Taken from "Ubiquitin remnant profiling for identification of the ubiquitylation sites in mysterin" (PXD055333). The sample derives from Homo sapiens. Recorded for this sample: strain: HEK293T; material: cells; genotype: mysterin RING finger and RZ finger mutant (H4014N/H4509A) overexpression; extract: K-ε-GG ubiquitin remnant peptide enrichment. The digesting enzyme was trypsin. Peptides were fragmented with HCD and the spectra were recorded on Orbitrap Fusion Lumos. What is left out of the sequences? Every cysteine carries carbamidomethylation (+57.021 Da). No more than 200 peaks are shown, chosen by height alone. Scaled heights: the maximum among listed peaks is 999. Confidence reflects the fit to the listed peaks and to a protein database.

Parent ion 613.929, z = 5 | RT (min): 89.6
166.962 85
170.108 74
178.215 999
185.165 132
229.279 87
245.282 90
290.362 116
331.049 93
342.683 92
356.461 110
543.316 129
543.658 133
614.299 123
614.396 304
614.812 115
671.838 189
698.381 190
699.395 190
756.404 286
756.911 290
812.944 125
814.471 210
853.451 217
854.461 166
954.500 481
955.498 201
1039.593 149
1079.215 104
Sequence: GERLELLIDKTENLVDSSVTFK[GG]TTSR
Probability: 90%
Modifications: a diglycine remnant of ubiquitin on K22
Calculated mass: 3064.6041 Da
Matched intensity: 45%
Organism: Homo sapiens
Neutral mass: 3064.609 Da
Residues the ladder does not order: G1-L6, L7-D9, K10-E12, D16-V19, F21-R26
Interpreted peaks:
853.451 → y6
954.500 → y7
671.838 → y11(2+)
698.381 → b6
1039.593 → b9
699.395 → b12(2+)
756.404 → b13(2+)
812.944 → b14(2+)
756.911 → b13(2+) M+1
854.461 → y6 M+1
955.498 → y7 M+1